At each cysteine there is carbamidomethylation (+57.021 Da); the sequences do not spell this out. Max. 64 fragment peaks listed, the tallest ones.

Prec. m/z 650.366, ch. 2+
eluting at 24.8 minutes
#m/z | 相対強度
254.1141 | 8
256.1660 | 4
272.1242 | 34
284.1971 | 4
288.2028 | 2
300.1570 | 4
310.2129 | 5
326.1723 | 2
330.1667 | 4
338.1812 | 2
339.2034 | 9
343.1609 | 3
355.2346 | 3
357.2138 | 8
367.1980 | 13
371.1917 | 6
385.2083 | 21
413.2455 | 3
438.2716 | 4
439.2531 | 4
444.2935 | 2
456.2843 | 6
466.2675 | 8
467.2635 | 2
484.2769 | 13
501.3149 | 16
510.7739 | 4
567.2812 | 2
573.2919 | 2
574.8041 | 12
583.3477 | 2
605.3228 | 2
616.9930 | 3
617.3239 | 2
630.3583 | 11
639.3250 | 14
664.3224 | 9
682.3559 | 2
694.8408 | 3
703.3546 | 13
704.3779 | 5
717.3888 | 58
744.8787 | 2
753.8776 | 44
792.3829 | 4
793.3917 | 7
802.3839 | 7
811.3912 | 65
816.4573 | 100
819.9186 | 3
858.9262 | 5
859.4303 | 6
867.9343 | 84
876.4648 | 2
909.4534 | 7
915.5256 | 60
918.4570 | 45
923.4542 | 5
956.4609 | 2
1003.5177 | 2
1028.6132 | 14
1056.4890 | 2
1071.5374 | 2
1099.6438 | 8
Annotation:
y2 +LR	288.2028
y4 +GV	444.2935
y5 +G	501.3149
y6 +E	630.3583
y7 +S	717.3888
y8 +V	816.4573
y9 +V	915.5256
y10 +L	1028.6132
y11 +A	1099.6438
b3 +EAA	272.1242
b4 +L	385.2083
b5 +V	484.2769
b6 +V	583.3477
b3-H2O	254.1141
b4-H2O	367.1980
b5-H2O	466.2675
a4	357.2138
a5	456.2843
internal AAL	256.1660
internal ALV	284.1971
internal EGGV	343.1609
internal AALV	355.2346
Match: EAALVVSEGGVLR
P(correct): 99%
Chemical formula: C56H98N16O19
Intensity explained: 49%
Cleavages seen: 9 of 12
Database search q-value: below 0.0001
Taxon: Myxococcus xanthus
Precursor neutral mass: 1298.717 Da
Order not shown by the fragments: E1-A2, G10-V11, L12-R13

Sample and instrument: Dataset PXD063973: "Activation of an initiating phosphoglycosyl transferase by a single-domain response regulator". Taxon: Myxococcus xanthus DK 1622. The sample: strain: DK1622 background; material: cells. Proteins were proteolysed with trypsin. Fragmentation by HCD; spectra measured on Orbitrap Exploris 480.